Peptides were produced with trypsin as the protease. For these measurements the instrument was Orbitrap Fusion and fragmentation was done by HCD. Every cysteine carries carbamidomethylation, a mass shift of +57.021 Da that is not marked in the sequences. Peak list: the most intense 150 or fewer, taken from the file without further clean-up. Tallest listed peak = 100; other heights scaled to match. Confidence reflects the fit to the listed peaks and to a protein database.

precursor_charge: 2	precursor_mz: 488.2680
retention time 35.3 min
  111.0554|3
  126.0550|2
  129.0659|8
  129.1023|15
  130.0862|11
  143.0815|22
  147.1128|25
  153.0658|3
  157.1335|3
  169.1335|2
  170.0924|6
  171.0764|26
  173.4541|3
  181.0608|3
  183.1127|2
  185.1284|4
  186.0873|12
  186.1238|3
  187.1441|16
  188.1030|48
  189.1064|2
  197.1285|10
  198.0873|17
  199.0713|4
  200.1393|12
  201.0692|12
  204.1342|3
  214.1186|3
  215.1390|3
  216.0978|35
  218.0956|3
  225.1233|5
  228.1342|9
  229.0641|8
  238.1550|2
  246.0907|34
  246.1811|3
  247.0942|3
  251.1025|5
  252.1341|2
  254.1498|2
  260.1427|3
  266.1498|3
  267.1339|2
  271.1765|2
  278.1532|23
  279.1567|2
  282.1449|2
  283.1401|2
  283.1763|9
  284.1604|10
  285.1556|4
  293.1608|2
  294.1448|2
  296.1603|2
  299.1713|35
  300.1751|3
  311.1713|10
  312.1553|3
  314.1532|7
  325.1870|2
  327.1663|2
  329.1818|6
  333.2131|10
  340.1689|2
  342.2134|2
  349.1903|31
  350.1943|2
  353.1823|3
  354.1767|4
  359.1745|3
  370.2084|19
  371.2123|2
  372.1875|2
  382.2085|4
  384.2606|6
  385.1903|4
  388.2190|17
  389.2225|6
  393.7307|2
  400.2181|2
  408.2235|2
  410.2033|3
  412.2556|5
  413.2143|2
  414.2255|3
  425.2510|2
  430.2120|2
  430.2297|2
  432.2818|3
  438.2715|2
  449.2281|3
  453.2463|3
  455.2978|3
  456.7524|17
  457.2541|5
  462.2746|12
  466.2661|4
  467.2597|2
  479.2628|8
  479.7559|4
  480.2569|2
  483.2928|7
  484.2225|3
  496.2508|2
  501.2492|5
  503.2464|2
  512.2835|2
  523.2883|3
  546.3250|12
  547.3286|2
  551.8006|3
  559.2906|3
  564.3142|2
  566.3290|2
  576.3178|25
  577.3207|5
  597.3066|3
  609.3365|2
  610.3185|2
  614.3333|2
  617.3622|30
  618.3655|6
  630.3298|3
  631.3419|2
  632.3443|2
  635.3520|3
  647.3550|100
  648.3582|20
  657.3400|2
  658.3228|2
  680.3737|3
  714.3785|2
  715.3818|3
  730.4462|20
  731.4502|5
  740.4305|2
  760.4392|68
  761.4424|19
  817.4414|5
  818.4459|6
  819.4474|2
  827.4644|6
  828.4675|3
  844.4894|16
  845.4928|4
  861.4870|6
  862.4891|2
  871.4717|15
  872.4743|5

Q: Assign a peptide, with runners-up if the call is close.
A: NTLANIAMK (0.99)

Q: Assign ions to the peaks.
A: [(129.10, "y1-H2O+"), (130.09, "y1-NH3+"), (147.11, "y1+"), (157.13, "internal LA-CO"), (185.13, "internal LA"), (186.09, "internal AN"), (187.14, "internal TL-CO"), (188.10, "a2+"), (189.11, "a2+ isotope"), (197.13, "internal TL-H2O"), (198.09, "b2-H2O+"), (199.07, "b2-NH3+"), (200.14, "internal NI-CO"), (215.14, "internal TL"), (216.10, "b2+"), (228.13, "internal NI"), (260.14, "y2-H2O+"), (278.15, "y2+"), (279.16, "y2+ isotope"), (299.17, "internal LAN"), (300.18, "internal LAN isotope"), (311.17, "b3-H2O+"), (312.16, "b3-NH3+"), (329.18, "b3+"), (349.19, "y3+"), (350.19, "y3+ isotope"), (370.21, "internal ANIA"), (371.21, "internal ANIA isotope"), (382.21, "b4-H2O+"), (400.22, "b4+"), (412.26, "internal LANI"), (430.21, "internal NIAM"), (462.27, "y4+"), (479.26, "parent-H2O++"), (479.76, "parent-NH3++"), (480.26, "parent-NH3++ isotope"), (496.25, "b5-H2O+"), (559.29, "y5-NH3+"), (576.32, "y5+"), (577.32, "y5+ isotope"), (609.34, "b6-H2O+"), (610.32, "b6-NH3+"), (630.33, "y6-NH3+"), (647.36, "y6+"), (648.36, "y6+ isotope"), (680.37, "b7-H2O+"), (760.44, "y7+"), (761.44, "y7+ isotope"), (861.49, "y8+"), (862.49, "y8+ isotope")]

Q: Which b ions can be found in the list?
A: b2, b3 and b4.